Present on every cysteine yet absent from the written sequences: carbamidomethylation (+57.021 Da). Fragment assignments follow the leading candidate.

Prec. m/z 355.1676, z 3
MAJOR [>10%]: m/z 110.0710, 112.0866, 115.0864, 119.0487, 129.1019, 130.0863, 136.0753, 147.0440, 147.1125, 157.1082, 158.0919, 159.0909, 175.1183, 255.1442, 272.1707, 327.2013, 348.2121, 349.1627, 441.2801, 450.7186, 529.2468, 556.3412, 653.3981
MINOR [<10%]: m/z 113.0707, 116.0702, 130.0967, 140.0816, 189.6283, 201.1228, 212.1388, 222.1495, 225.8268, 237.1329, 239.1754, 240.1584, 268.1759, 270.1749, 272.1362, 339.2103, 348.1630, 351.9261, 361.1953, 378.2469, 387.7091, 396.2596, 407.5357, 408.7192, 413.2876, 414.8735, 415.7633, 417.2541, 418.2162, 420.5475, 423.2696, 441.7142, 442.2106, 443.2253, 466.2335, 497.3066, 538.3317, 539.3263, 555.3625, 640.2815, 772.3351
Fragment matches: 112.0866 is imm(R-NH3), 136.0753 is imm(Y), 157.1082 is y1-H2O, 158.0919 is y1-NH3, 159.0909 is imm(W), 175.1183 is y1, 349.1627 is prec-H2O+++, 361.1953 is y2, 418.2162 is y3, 441.7142 is y7-H2O++, 442.2106 is y7-NH3++, 450.7186 is y7++, 529.2468 is y4, 640.2815 is y5-H2O, 772.3351 is y6
Top hit: YKNEQ[-17.0265]GWR (0.55) or YKN[-17.0265]EQGWR (0.15) or none of these (0.30)
The fragments leave the site open.
Precursor neutral mass: 1062.481 Da

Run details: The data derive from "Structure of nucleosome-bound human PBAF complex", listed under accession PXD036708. Species sampled: Homo sapiens. Sample conditions: strain: Expi293F; material: purified recombinant PBAF complex bound to acetylated nucleosome; treatment: DSS cross-linking with ADP-BeF3. The digestion used trypsin. Spectra were recorded on Q Exactive using HCD fragmentation.